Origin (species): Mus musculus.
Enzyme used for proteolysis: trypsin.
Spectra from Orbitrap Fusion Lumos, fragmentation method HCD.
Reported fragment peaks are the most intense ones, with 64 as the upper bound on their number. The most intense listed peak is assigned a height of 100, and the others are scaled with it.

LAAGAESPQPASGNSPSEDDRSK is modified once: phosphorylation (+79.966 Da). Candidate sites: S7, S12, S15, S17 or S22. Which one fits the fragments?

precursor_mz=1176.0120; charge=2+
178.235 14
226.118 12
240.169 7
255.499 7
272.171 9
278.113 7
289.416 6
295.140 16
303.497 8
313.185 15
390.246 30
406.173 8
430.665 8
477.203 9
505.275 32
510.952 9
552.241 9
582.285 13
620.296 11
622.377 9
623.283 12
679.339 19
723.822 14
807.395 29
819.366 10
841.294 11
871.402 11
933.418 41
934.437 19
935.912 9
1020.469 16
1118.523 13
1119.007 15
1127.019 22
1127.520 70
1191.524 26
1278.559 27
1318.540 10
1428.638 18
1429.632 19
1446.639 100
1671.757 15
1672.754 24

Take y12 at 1278.559, y14 at 1446.639 and y16 at 1671.757: this evidence fits S7 and not S12. S7 accounts for y11 at 1191.524, y12 at 1278.559 and y14 at 1446.639, which S15 cannot do. Checked against y8 at 933.418, y12 at 1278.559 and y14 at 1446.639: S7 fits, no fit for S17. S7 is the site: LAAGAES(ph)PQPASGNSPSEDDRSK.

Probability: 99%
Interpreted peaks:
y3: 390.246
y4: 505.275
y5: 620.296
y8: 933.418
y9: 1020.469
y11: 1191.524
y12: 1278.559
y14: 1446.639
y14^2+: 723.822
y16: 1671.757
b4: 313.185
y14-H2O: 1428.638
y14-NH3: 1429.632
b7-H3PO4: 582.285
b8-H3PO4: 679.339
b9-H3PO4: 807.395
prec-H3PO4^2+: 1127.019
internal PQ: 226.118
y16 13C: 1672.754